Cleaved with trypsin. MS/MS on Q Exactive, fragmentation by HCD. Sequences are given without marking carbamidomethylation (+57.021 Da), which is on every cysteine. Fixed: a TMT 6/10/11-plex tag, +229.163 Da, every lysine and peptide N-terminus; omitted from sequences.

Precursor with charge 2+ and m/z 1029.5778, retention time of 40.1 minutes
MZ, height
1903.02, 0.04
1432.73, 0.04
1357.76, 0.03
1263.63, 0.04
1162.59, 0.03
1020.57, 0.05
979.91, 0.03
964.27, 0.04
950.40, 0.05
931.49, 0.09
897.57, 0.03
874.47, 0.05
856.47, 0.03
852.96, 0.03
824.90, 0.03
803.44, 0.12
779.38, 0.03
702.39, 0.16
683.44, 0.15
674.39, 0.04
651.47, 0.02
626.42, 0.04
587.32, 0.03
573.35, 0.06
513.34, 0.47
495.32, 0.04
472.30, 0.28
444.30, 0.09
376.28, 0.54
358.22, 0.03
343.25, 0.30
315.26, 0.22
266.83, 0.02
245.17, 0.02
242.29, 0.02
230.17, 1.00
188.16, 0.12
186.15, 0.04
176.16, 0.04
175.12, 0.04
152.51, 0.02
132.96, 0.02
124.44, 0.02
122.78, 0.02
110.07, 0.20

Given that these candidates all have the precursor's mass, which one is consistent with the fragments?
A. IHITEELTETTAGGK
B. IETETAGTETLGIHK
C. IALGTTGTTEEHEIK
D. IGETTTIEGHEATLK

The answer is B.

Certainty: near certain
Explained peaks: y1 (376.28), y2 (513.34), y3 (626.42), y4 (683.44), y6 (897.57), b1 (343.25), b2 (472.30), b3 (573.35), b4 (702.39), b5 (803.44), b6 (874.47), b7 (931.49), b12 (1432.73), y2-H2O (495.32), a1 (315.26), a2 (444.30), a4 (674.39), precursor-H2O 2+ (1020.57), immonium H (110.07), whole tag (230.17)